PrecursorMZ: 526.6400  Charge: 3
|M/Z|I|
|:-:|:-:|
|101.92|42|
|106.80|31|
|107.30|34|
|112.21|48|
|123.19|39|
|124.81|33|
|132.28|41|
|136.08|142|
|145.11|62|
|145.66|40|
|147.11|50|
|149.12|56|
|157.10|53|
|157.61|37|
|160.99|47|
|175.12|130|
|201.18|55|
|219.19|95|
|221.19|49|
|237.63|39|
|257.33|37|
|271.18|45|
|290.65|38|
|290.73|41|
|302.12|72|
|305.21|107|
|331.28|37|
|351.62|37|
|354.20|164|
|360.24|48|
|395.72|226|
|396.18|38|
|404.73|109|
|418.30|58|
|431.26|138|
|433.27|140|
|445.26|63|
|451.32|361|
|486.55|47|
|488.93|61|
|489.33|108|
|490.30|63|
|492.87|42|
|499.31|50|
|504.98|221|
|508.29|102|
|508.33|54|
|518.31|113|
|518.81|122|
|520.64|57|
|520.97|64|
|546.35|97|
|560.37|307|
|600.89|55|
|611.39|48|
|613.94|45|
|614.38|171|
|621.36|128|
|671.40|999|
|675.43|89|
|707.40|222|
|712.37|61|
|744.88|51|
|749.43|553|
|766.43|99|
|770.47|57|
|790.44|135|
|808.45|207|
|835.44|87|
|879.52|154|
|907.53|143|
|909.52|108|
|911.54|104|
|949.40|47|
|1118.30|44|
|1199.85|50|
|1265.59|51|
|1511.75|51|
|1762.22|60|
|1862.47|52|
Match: [iTRAQ8plex]-LAAM[Oxidation]TVGYK[iTRAQ8plex]
Conf.: secure, 99%
Chemical formula: C57[13C]14H120N16[15N]2O19S
Precursor mass error: -8.0 ppm
Bonds covered: 8 of 8
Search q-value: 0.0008
Stretches of unproven order: none
Peaks accounted for:
mz,ion
136.08,imm(Y)
305.21,cleaved tag
418.30,b1
451.32,y1
489.33,b2
520.64,prec-H2O^3
520.97,prec-NH3^3
560.37,b3
614.38,y2
671.40,y3
707.40,b4
770.47,y4
790.44,b5-H2O
808.45,b5
879.52,a6
907.53,b6

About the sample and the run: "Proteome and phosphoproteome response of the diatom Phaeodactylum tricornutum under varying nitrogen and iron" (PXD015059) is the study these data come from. The sample analysed here came from Phaeodactylum tricornutum. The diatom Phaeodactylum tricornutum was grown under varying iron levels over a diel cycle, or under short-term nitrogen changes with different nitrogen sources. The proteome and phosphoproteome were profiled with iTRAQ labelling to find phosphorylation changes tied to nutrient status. Sample conditions: material: cells. Protease used: trypsin. Mass spectrometer: LTQ Orbitrap Velos.